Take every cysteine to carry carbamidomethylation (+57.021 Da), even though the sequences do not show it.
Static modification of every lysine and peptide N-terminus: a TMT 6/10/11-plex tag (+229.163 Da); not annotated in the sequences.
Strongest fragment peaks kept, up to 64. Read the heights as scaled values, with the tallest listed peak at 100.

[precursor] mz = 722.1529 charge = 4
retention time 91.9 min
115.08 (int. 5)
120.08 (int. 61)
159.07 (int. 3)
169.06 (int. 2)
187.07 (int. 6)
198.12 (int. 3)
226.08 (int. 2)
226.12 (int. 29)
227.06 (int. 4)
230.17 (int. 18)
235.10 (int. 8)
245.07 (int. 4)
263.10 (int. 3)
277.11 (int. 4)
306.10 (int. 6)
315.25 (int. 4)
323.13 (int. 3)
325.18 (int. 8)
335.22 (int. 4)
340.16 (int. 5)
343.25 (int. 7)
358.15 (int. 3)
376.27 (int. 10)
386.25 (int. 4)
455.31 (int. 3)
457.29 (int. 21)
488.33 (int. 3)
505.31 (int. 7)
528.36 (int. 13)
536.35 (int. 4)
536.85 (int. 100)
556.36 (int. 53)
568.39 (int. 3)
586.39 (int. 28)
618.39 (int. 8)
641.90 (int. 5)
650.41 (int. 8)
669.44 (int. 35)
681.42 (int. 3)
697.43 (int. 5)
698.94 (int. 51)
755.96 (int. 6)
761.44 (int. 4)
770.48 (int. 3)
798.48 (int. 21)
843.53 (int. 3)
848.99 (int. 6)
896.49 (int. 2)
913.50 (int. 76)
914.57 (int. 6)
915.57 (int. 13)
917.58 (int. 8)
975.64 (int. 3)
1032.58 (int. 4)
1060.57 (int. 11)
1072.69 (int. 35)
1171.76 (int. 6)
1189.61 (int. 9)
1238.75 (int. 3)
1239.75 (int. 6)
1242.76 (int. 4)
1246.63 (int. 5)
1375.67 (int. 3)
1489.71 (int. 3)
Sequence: INVLEDFEGENPQVPKLEK
Confidence: confident
Competing matches: none
Theoretical neutral mass: 2884.6155 Da
Bond coverage: 18 of 18
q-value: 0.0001
Observed mass: 2884.582 Da
Ions assigned:
immonium F: 120.08
internal EG-CO: 159.07
internal EG-H2O: 169.06
internal EG: 187.07
internal PQ-CO: 198.12
internal PQ: 226.12
internal ED-H2O: 227.06
whole tag: 230.17
internal DF-CO: 235.10
internal ED: 245.07
internal DF: 263.10
internal FE: 277.11
a1+: 315.25
internal PQV: 325.18
internal NPQ: 340.16
b1+: 343.25
internal LED: 358.15
y1+: 376.27
internal PK: 455.31
b2+: 457.29
y4++: 488.33
y2+: 505.31
a3+: 528.36
y5++: 536.85
b3+: 556.36
internal PKL: 568.39
y6++: 586.39
y3+: 618.39
y7-NH3++: 641.90
y7++: 650.41
b4+: 669.44
internal PKLE: 697.43
y8++: 698.94
y9++: 755.96
a5+: 770.48
b5+: 798.48
y11++: 848.99
b6+: 913.50
y4+: 975.64
a7+: 1032.58
b7+: 1060.57
y5+: 1072.69
y6+: 1171.76
b8+: 1189.61
b9+: 1246.63
b10+: 1375.67
b11+: 1489.71

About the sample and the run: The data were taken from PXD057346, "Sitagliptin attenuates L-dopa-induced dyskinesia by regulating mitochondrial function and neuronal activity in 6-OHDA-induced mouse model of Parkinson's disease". Sampled organism(s): Mus musculus. The study tests whether sitagliptin, an antidiabetic drug, reduces L-dopa-induced dyskinesia in a mouse model of Parkinson's disease made by unilateral 6-OHDA lesion. Lesioned mice received L-dopa with vehicle or with sitagliptin for 11 days, and striatal proteomes were compared by TMT 11-plex labelling with high-pH fractionation. Experimental condition: run type: fraction series; material: striatum; mixed conditions: vehicle + L-dopa and sitagliptin + L-dopa; fraction: fraction 01. For digestion, trypsin was used. Spectra were recorded on Orbitrap Exploris 240 using HCD fragmentation.